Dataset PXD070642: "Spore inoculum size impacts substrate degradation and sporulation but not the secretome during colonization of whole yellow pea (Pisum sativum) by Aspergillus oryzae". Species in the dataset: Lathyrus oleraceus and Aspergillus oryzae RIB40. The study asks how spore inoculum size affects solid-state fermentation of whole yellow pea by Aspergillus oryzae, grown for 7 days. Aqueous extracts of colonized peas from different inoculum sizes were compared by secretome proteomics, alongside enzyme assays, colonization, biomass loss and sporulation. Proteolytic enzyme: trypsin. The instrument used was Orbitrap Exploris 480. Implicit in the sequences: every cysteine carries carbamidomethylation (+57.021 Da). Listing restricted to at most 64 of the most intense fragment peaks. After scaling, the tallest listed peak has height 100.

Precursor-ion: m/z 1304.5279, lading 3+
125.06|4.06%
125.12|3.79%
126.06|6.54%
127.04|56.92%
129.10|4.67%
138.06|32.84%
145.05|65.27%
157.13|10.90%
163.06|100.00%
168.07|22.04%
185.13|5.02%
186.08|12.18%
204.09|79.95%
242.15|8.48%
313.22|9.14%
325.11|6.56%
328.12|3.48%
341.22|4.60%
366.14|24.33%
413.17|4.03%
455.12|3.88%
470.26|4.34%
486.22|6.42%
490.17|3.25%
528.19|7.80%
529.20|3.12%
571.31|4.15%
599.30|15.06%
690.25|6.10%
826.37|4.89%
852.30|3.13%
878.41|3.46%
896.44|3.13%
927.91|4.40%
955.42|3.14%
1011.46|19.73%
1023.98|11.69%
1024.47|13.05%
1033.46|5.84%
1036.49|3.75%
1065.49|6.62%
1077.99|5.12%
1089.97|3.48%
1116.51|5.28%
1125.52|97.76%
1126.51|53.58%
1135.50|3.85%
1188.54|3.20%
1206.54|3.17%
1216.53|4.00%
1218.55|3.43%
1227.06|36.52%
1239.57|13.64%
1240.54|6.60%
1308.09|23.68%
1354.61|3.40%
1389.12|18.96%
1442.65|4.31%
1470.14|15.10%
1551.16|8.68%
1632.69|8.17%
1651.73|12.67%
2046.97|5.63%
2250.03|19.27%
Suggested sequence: AIGVEEPEADPTYYHNN(HexNAc2Hex9)K
Match confidence: 90%
Modifications: an N-glycan of composition HexNAc2Hex9 on N17
Formula: C160H247N25O87
Intensity explained: 52%
Cleavages seen: 7 of 17
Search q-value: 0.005
Source protein: Catalase B (catB, Q877A8)
Organism: Aspergillus oryzae
Stretches of unproven order: A1-I2, P7-A9, P11-K18
Annotated peaks:
m/z 1036.49: y8
m/z 185.13: b2
m/z 242.15: b3
m/z 341.22: b4
m/z 470.26: b5
m/z 599.30: b6
m/z 896.44: b9
m/z 1011.46: b10
m/z 129.10: y1-H2O
m/z 1354.61: b13-H2O
m/z 157.13: a2
m/z 313.22: a4
m/z 571.31: a6
m/z 138.06: ox HexNAc fragment
m/z 168.07: ox HexNAc-2H2O
m/z 186.08: ox HexNAc-H2O
m/z 204.09: ox HexNAc
m/z 366.14: ox HexHexNAc
m/z 528.19: ox Hex2HexNAc
m/z 1023.98: Y0++
m/z 1125.52: Y1++
m/z 1227.06: Y2++
m/z 1308.09: Y3++
m/z 1389.12: Y4++
m/z 1470.14: Y5++
m/z 2250.03: Y1
m/z 413.17: int(PEAD)